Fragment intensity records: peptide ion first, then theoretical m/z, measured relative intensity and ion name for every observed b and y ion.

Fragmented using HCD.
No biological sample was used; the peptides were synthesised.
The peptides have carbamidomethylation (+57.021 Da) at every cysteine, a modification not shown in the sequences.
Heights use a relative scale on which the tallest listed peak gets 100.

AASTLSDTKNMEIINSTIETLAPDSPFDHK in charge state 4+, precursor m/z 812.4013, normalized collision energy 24
143.081;19 (b2)
147.113;17 (y1)
284.172;9 (y2)
444.245;11 (b5)
471.719;34 (y8^2)
507.238;23 (y9^2)
625.290;47 (b12^2)
628.983;14 (y17^3)
643.320;13 (y5)
646.304;14 (b7)
678.825;13 (y12^2)
681.832;48 (b13^2)
730.352;20 (y6)
735.367;15 (y13^2)
738.374;11 (b14^2)
785.891;23 (y14^2)
795.396;21 (b15^2)
829.407;37 (y15^2)
838.912;13 (b16^2)
886.429;90 (y16^2)
906.109;15 (y24^3)
935.120;61 (y25^3)
942.432;100 (y8)
942.971;60 (y17^2)
972.815;20 (y26^3)
989.490;16 (b10)
999.513;70 (y18^2)
1006.497;21 (y27^3)
1013.469;52 (y9)
1035.508;34 (y28^3)
1064.034;20 (y19^2)
1129.554;12 (y20^2)
1227.600;16 (y11)
1249.573;27 (b12)
1362.657;18 (b13)

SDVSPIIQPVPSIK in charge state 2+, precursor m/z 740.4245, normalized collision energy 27
147.113;5 (y1)
203.066;9 (b2)
260.197;2 (y2)
302.135;28 (b3)
347.229;2 (y3)
384.734;1 (y7^2)
389.167;32 (b4)
441.276;2 (y8^2)
444.282;45 (y4)
486.219;6 (b5)
497.818;1 (y9^2)
543.350;2 (y5)
546.345;100 (y10^2)
589.861;29 (y11^2)
599.304;9 (b6)
639.395;2 (y12^2)
640.403;53 (y6)
712.388;11 (b7)
768.461;18 (y7)
840.446;8 (b8)
881.545;34 (y8)
994.630;8 (y9)
1036.567;6 (b10)
1091.682;83 (y10)
1178.714;22 (y11)
1277.783;2 (y12)

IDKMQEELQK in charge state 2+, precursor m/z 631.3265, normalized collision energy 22
147.113;18 (y1)
229.118;6 (b2)
275.171;10 (y2)
357.213;13 (b3)
388.255;11 (y3)
488.254;15 (b4)
494.244;1 (b8^2)
517.271;100 (y8^2)
558.274;3 (b9^2)
574.784;54 (y9^2)
616.312;10 (b5)
646.341;16 (y5)
745.355;10 (b6)
774.399;26 (y6)
874.398;8 (b7)
905.440;41 (y7)
987.482;9 (b8)
1033.535;7 (y8)
1115.540;13 (b9)
1148.562;3 (y9)

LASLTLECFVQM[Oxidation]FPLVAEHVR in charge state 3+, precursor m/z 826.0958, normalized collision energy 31
175.119;12 (y1)
185.128;26 (b2)
272.160;20 (b3)
274.187;4 (y2)
385.245;2 (b4)
411.246;12 (y3)
412.243;2 (y7^2)
460.769;17 (y8^2)
486.292;6 (b5)
534.303;5 (y9^2)
540.289;11 (y4)
599.376;1 (b6)
611.326;32 (y5)
671.850;5 (y11^2)
710.394;22 (y6)
721.385;5 (y12^2)
794.919;5 (y13^2)
823.478;8 (y7)
874.934;13 (y14^2)
888.450;3 (b8)
920.531;100 (y8)
939.456;16 (y15^2)
995.997;9 (y16^2)
1035.518;3 (b9)
1046.521;18 (y17^2)
1067.600;30 (y9)
1103.063;4 (y18^2)
1134.586;4 (b10)
1146.579;11 (y19^2)
1182.098;4 (y20^2)
1214.635;12 (y10)
1262.645;1 (b11)
1342.694;13 (y11)
1441.762;4 (y12)

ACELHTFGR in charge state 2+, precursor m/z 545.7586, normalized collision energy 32
175.119;10 (y1)
232.075;48 (b2)
232.140;12 (y2)
309.161;18 (y5^2)
361.118;53 (b3)
365.703;12 (y6^2)
379.209;22 (y3)
430.225;10 (y7^2)
474.202;6 (b4)
480.257;67 (y4)
510.240;50 (y8^2)
611.261;11 (b5)
617.315;100 (y5)
712.308;4 (b6)
730.399;43 (y6)
859.442;56 (y7)
916.398;1 (b8)
1019.473;3 (y8)

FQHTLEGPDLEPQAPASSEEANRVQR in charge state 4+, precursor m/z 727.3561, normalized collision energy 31
175.119;4 (y1)
276.134;1 (b2)
303.178;1 (y2)
407.198;1 (b7^2)
413.193;2 (b3)
436.738;1 (y7^2)
448.560;3 (y12^3)
513.238;11 (b9^2)
514.241;5 (b4)
544.776;1 (y9^2)
547.276;35 (y15^3)
569.780;3 (b10^2)
588.292;2 (y10^2)
623.810;2 (y11^2)
627.325;3 (b5)
634.301;2 (b11^2)
672.337;41 (y12^2)
707.855;26 (y13^2)
756.367;10 (b6)
771.885;10 (y14^2)
798.395;1 (y22^3)
813.389;6 (b7)
820.411;100 (y15^2)
884.932;5 (y16^2)
920.450;2 (y25^3)
941.474;2 (y17^2)
1025.469;9 (b9)
1138.553;4 (b10)
1267.595;8 (b11)

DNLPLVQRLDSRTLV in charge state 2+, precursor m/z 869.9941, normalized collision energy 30
230.077;16 (b2)
231.170;2 (y2)
343.161;5 (b3)
440.214;1 (b4)
553.298;2 (b5)
575.351;80 (y5)
652.366;1 (b6)
698.917;8 (y12^2)
704.389;7 (b12^2)
754.913;5 (b13^2)
755.459;5 (y13^2)
803.462;4 (y7)
811.455;7 (b14^2)
812.481;100 (y14^2)
1049.610;6 (b9)
1164.637;55 (b10)

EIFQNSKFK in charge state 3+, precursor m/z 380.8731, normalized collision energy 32
147.113;86 (y1)
255.158;7 (y4^2)
294.181;79 (y2)
376.208;12 (y6^2)
422.276;20 (y3)
449.743;27 (y7^2)
509.308;40 (y4)
623.351;100 (y5)
751.410;27 (y6)

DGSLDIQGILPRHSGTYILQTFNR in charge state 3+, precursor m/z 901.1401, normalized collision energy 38
173.056;44 (b2)
175.119;95 (y1)
260.088;100 (b3)
373.172;24 (b4)
488.199;44 (b5)
665.337;19 (y5)
845.445;60 (y14^2)
891.505;24 (y7)
901.987;54 (y15^2)
958.529;39 (y16^2)
987.039;92 (y17^2)
1051.069;100 (y18^2)
1107.611;47 (y19^2)
1165.124;50 (y20^2)
1436.728;28 (y12)

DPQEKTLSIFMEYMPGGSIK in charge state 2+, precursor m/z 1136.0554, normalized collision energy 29
147.113;8 (y1)
341.146;5 (b3)
470.188;22 (b4)
558.325;63 (y6)
598.283;8 (b5)
689.365;10 (y7)
699.331;10 (b6)
812.415;11 (b7)
852.428;7 (y8)
901.465;7 (y16^2)
981.471;7 (y9)
1012.531;7 (b9)
1078.542;100 (y19^2)
1112.511;8 (y10)
1259.580;19 (y11)
1459.696;7 (y13)

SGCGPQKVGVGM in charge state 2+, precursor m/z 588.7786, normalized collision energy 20
145.061;2 (b2)
150.058;18 (y1)
207.080;100 (y2)
305.091;35 (b3)
306.148;15 (y3)
362.113;25 (b4)
363.170;28 (y4)
407.697;2 (b8^2)
408.226;5 (y8^2)
436.208;20 (b9^2)
459.166;2 (b5)
462.238;19 (y5)
485.742;67 (b10^2)
514.253;42 (b11^2)
516.752;71 (y10^2)
545.263;8 (y11^2)
587.224;18 (b6)
590.333;23 (y6)
715.319;18 (b7)
718.392;2 (y7)
814.388;44 (b8)
815.444;41 (y8)
871.409;37 (b9)
872.466;55 (y9)
970.477;89 (b10)
1027.499;13 (b11)
1032.496;1 (y10)

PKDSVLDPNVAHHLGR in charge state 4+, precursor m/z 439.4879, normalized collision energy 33
175.119;11 (y1)
226.155;10 (b2)
232.140;14 (y2)
241.645;16 (y4^2)
264.145;2 (b5^2)
310.175;14 (y5^2)
334.186;41 (y9^3)
341.182;10 (b3)
345.224;24 (y3)
345.693;12 (y6^2)
372.528;3 (y10^3)
378.200;11 (b7^2)
395.228;19 (y7^2)
428.214;5 (b4)
452.249;34 (y8^2)
482.283;40 (y4)
483.748;2 (b9^2)
500.775;100 (y9^2)
527.282;19 (b5)
558.289;18 (y10^2)
614.831;3 (y11^2)
619.342;31 (y5)
640.366;7 (b6)
690.379;37 (y6)
755.393;9 (b7)
789.448;15 (y7)
903.491;8 (y8)

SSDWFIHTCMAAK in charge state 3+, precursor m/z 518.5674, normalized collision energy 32
147.113;40 (y1)
175.071;46 (b2)
218.150;21 (y2)
289.187;11 (y3)
290.098;11 (b3)
409.686;67 (y7^2)
420.228;9 (y4)
437.198;2 (b7^2)
466.228;31 (y8^2)
476.178;3 (b4)
539.762;61 (y9^2)
580.258;20 (y5)
632.802;69 (y10^2)
681.306;89 (y6)
690.315;71 (y11^2)
733.831;33 (y12^2)
818.365;100 (y7)
931.449;52 (y8)
1078.517;22 (y9)
1134.467;2 (b9)